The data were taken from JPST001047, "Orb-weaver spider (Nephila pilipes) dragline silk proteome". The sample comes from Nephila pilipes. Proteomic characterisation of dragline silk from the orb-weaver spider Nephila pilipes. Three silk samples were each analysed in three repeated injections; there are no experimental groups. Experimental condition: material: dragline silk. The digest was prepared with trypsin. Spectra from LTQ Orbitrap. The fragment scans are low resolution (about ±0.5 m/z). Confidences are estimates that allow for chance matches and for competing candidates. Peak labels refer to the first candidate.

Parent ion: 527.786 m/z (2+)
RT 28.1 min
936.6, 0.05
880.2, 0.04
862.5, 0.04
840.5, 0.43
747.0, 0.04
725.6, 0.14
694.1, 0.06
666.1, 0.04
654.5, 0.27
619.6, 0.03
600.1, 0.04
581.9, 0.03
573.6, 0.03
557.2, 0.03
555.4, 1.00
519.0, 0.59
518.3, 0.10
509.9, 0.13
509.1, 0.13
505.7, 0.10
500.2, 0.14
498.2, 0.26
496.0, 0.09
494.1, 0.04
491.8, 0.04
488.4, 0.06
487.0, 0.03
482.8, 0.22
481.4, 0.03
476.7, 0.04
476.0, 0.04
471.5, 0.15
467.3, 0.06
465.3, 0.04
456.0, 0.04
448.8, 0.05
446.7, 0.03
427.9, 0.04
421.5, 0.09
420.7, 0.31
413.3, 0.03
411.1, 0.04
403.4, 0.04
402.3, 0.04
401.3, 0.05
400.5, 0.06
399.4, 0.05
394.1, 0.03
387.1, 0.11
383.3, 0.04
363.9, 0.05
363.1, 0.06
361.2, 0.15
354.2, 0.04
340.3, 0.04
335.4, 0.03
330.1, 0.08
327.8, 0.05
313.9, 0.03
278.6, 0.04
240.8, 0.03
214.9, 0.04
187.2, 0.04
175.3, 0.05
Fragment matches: 175.3 (y1+ +R), 361.2 (y3+ +SV), 498.2 (y4+ +H), 555.4 (y5+ +G), 654.5 (y6+ +V), 725.6 (y7+ +A), 840.5 (y8+ +D), 420.7 (y8++), 471.5 (y9++ +T), 330.1 (b3+ +ITD), 401.3 (b4+ +A), 500.2 (b5+ +V), 557.2 (b6+ +G), 383.3 (b4-H2O+), 862.5 (b9-H2O+), 187.2 (a2+), 519.0 (parent-H2O++)
Sequence: ITDAVGHSVR
Est. probability: 0.99
Modifications: none; Chemical formula: C44H75N15O15; Monoisotopic mass: 1053.5567 Da; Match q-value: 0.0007; Source protein: Uncharacterized protein (NPIL_104201, A0A8X6R3K9); Location: 103-112; Residues whose order the peaks leave open: S8-V9